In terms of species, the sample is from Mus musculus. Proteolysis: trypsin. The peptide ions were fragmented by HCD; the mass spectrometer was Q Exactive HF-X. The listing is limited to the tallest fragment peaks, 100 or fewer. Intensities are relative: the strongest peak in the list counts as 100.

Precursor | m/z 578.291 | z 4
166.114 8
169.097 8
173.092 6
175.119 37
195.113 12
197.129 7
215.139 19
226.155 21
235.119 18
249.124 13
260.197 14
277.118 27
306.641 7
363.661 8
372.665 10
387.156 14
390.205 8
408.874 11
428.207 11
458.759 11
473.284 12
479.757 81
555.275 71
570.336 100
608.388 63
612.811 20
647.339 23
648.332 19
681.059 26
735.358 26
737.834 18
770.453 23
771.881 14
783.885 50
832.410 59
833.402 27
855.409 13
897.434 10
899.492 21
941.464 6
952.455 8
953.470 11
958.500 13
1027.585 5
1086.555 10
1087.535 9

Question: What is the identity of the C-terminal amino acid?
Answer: R (arginine).

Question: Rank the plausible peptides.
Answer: KFEIEPPSSAHEPGGSLSERR [very high]

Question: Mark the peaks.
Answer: 166.11: y2^2+ | 175.12: y1 | 195.11: internal PP | 249.12: internal FE-CO | 277.12: internal FE | 390.21: internal FEI | 408.87: y11^3+ | 479.76: y9^2+ | 555.28: y16^3+ | 612.81: y11^2+ | 647.34: b5 | 648.33: y12^2+ | 735.36: y14^2+ | 783.89: y15^2+ | 832.41: y16^2+ | 953.47: y18^2+ | 958.50: y9 | 1086.56: b10
Another precursor seems to contribute: QRPLLPKETVPAVQR [z=3] - 473.28: y4 | 570.34: y5 | 608.39: b5 | 770.45: y7 | 899.49: y8 | 1027.59: y9